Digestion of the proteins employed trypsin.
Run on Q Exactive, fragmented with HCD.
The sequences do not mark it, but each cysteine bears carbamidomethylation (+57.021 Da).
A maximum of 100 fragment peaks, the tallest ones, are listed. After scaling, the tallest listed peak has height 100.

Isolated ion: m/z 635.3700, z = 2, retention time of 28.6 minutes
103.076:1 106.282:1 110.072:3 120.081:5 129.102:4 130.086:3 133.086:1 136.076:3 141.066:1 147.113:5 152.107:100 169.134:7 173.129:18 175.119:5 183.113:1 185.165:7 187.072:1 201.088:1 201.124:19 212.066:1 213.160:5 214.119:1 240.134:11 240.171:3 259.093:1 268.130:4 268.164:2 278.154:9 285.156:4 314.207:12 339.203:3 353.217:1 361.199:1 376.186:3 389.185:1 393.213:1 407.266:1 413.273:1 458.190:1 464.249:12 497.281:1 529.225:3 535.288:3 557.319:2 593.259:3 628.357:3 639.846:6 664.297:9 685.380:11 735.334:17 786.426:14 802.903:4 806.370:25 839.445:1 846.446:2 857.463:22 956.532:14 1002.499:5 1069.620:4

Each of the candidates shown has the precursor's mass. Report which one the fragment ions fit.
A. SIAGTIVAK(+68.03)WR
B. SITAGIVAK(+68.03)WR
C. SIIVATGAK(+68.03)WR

C, that is, SIIVATGAK(+68.03)WR.

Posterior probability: 0.99
Peak identities: 173.129: a2 | 175.119: y1 | 183.113: b2-H2O | 201.124: b2 | 314.207: b3 | 361.199: y2 | 413.273: b4 | 557.319: y3 | 628.357: y4 | 685.380: y5 | 786.426: y6 | 839.445: y7-H2O | 857.463: y7 | 956.532: y8 | 1069.620: y9